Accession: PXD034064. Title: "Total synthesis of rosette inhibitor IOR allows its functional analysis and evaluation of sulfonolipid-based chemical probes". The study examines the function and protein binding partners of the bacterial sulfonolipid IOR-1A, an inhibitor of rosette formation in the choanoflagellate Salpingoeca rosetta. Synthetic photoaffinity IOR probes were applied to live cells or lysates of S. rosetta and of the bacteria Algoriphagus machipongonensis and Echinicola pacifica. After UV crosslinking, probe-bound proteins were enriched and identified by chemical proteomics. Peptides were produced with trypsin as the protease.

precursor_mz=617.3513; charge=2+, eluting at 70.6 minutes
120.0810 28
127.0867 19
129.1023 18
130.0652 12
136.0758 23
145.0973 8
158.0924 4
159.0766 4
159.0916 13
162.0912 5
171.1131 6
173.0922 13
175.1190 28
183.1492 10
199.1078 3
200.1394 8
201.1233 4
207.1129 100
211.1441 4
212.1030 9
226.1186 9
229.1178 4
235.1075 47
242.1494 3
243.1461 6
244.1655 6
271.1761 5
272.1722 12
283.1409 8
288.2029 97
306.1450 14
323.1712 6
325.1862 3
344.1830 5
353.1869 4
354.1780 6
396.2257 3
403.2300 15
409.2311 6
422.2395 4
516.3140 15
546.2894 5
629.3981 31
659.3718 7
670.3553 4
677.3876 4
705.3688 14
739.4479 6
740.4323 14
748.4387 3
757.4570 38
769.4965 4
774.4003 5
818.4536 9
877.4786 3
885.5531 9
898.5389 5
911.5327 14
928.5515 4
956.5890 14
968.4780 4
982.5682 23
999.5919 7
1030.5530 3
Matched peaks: 120.0810 imm. F, 158.0924 y1-NH3, 175.1190 y1, 201.1233 int LD-CO, 207.1129 a2, 229.1178 int LD, 235.1075 b2, 242.1494 int QL, 243.1461 int AK(+43.01), 271.1761 y2-NH3, 288.2029 y2, 306.1450 b3, 403.2300 y3, 516.3140 y4, 629.3981 y5, 739.4479 y6-H2O, 740.4323 y6-NH3, 757.4570 y6, 911.5327 y7-NH3, 928.5515 y7, 982.5682 y8-NH3, 999.5919 y8
Likeliest peptide: SFAK(+43.01)QLLDLR
Conf.: 90%
Chemical formula: C55H92N16O16 | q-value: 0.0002 | Protein: Glucose-6-phosphate 1-dehydrogenase (PTSG_00304, F2TW37) | Position in protein: 94-103 | Protein's organism: Salpingoeca rosetta | Precursor neutral mass: 1232.688 Da | Residues the ladder does not order: S1-F2